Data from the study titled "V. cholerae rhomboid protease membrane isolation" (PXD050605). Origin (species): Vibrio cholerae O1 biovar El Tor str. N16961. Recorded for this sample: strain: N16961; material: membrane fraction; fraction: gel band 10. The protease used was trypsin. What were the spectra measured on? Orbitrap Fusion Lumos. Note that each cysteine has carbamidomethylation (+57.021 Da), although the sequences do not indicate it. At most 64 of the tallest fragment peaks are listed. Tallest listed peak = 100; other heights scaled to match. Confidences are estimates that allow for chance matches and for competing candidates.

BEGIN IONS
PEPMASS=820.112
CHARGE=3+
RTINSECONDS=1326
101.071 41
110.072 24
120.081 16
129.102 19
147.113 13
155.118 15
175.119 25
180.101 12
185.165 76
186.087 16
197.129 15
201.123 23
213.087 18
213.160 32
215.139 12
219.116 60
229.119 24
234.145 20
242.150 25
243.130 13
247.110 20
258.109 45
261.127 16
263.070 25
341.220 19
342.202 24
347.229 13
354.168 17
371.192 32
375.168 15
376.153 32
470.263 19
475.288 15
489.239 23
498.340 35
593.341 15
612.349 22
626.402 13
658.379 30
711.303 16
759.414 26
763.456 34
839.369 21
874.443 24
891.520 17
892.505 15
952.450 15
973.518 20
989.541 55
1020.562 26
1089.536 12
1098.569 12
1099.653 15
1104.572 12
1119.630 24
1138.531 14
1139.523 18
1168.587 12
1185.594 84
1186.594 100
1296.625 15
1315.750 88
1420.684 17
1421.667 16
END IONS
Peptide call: IDIM[Oxidation]VANAADLPVVEQHQPLIR
Est. probability: 0.99
Alternative assignments: nothing close
Chemical formula: C108H180N30O33S | Source protein: Flagellar protein FliL (VC_0097, Q9KVP4) | Protein positions: 59-80 | Organism: Vibrio cholerae | Measured neutral mass: 2457.314 Da
Assignments: Q immonium 101.071, H immonium 110.072, y1 175.119, a2 201.123, b2 229.119, internal-AAD 258.109, b3 342.202, internal-AADL 371.192, internal-DIM[Oxidation] 376.153, b4 489.239, y4 498.340, y5 626.402, y11 2+ 658.379, y6 763.456, y7 891.520, y8 1020.562, y9 1119.630, y11 1315.750